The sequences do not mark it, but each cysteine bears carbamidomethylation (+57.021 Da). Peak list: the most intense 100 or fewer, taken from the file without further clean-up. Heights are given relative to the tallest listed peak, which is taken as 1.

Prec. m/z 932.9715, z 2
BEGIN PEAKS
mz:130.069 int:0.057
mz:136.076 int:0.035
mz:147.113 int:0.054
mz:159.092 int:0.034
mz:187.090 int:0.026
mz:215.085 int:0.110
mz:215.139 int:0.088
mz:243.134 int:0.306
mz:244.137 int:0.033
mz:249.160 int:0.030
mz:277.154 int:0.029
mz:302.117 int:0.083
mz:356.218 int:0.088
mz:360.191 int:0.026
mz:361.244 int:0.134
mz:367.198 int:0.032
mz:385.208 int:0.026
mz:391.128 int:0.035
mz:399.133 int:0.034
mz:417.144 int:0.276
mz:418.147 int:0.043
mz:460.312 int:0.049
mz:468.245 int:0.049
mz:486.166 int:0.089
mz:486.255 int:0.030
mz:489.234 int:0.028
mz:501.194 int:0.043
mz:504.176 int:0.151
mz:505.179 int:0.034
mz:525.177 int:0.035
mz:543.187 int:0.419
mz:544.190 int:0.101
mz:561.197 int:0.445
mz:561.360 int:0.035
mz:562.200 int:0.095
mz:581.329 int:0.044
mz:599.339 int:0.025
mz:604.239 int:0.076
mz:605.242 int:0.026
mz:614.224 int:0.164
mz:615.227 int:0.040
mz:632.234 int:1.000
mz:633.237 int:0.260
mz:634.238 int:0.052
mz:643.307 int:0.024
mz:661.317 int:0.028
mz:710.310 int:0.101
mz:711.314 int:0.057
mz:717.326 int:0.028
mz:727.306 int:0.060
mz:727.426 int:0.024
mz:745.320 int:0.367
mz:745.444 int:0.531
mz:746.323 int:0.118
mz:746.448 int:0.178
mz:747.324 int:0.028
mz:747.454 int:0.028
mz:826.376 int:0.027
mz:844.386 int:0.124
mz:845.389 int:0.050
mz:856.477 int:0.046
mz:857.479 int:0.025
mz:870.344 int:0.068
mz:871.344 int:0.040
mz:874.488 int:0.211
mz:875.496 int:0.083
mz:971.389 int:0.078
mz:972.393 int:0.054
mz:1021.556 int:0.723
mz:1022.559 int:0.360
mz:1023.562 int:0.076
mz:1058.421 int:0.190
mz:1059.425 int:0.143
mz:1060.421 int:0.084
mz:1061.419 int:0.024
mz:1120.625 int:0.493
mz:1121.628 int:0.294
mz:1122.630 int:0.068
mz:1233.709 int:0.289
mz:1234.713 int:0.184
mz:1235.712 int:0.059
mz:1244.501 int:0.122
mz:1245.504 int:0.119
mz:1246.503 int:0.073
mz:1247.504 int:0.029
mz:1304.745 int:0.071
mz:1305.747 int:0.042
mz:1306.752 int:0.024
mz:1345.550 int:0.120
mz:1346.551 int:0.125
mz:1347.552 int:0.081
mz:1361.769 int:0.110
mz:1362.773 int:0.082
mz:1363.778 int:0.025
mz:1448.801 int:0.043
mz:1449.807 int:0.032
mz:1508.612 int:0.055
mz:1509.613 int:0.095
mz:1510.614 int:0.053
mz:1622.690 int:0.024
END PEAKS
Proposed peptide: (+26.02)-MGSDSGALVFEPSTVTIK (confidence 0.90)
PTMs: an acetaldehyde adduct on the N-terminus
Monoisotopic mass: 1863.9288 Da
Bond coverage: 14 of 17
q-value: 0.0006
Organism: Synechocystis sp.
Neutral mass: 1863.928 Da
Residues the ladder does not order: M1-G2, P12-S13, T16-I17
What each peak is: a1 at 130.069 | y1 at 147.113 | a2 at 187.090 | b2 at 215.085 | int TI at 215.139 | b3 at 302.117 | y3 at 361.244 | int PSTV at 385.208 | b4-H2O at 399.133 | b4 at 417.144 | b4 13C at 418.147 | y4 at 460.312 | b5-H2O at 486.166 | int PSTVT at 486.255 | b5 at 504.176 | b5 13C at 505.179 | b6-H2O at 543.187 | b6-H2O 13C at 544.190 | b6 at 561.197 | y5 at 561.360 | b6 13C at 562.200 | int PSTVTI at 599.339 | a7 at 604.239 | a7 13C at 605.242 | b7-H2O at 614.224 | b7-H2O 13C at 615.227 | b7 at 632.234 | b7 13C at 633.237 | b7 13C2 at 634.238 | a8 at 717.326 | b8-H2O at 727.306 | b8 at 745.320 | y7 at 745.444 | b8 13C at 746.323 | y7 13C at 746.448 | b8 13C2 at 747.324 | y7 13C2 at 747.454 | b9-H2O at 826.376 | b9 at 844.386 | b9 13C at 845.389 | y8-H2O at 856.477 | y8-H2O 13C at 857.479 | y8 at 874.488 | y8 13C at 875.496 | y9 at 1021.556 | y9 13C at 1022.559 | y9 13C2 at 1023.562 | y10 at 1120.625 | y10 13C at 1121.628 | y10 13C2 at 1122.630 | y11 at 1233.709 | y11 13C at 1234.713 | y11 13C2 at 1235.712 | y12 at 1304.745 | y12 13C at 1305.747 | y12 13C2 at 1306.752 | y13 at 1361.769 | y13 13C at 1362.773 | y13 13C2 at 1363.778 | y14 at 1448.801 | y14 13C at 1449.807

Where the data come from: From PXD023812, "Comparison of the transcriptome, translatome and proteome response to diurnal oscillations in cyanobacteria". The specimen is from Synechocystis sp. PCC 6803 substr. GT-I. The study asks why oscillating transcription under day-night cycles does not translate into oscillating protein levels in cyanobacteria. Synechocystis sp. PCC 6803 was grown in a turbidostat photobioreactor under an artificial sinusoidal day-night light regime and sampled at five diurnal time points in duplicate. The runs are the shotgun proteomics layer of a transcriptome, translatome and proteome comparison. The protein sample was treated with trypsin for digestion. MS/MS on Q Exactive HF, fragmentation by HCD.